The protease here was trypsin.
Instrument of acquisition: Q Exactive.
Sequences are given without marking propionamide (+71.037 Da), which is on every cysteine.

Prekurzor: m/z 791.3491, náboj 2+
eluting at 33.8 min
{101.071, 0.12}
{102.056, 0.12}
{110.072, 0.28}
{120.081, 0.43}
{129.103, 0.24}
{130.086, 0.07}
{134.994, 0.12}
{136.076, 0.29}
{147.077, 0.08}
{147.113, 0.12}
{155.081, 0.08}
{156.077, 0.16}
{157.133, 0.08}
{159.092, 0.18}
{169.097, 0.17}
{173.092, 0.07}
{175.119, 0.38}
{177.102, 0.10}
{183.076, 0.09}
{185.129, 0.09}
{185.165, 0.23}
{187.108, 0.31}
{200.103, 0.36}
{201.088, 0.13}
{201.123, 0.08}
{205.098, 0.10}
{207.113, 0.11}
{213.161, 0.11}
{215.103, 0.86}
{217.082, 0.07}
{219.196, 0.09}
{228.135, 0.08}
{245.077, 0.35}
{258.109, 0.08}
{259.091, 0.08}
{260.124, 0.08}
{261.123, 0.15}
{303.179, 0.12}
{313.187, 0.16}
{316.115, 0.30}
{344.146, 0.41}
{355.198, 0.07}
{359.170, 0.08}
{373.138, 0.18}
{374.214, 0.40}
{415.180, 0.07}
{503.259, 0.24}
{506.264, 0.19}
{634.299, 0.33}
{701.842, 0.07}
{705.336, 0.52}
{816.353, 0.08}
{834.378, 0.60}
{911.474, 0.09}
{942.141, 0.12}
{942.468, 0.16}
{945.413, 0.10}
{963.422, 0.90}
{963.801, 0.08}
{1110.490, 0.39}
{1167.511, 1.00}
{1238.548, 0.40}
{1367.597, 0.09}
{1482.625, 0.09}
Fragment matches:
mz,ion
101.071,immonium Q
102.056,immonium E
120.081,immonium F
173.092,int EA-CO
175.119,y1
177.102,int GF-CO
183.076,int EA-H2O
187.108,a2
200.103,int AQ
201.088,int EA
205.098,int GF
215.103,b2
217.082,int DE-CO
245.077,int DE
258.109,int EAG
259.091,int EE
303.179,y2
316.115,int DEA
344.146,b3
373.138,int DEAG
374.214,y3
415.180,b4
503.259,y4
634.299,y5
705.336,y6
834.378,y7
945.413,y8-H2O
963.422,y8
1110.490,y9
1167.511,y10
1238.548,y11
1367.597,y12
1482.625,y13
Top hit: VDEAGFEEAMEAQR (prob. 0.99)
Explained intensity: 71%
Bonds covered: 13 of 13
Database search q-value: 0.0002
Order not fixed by the main ion series: none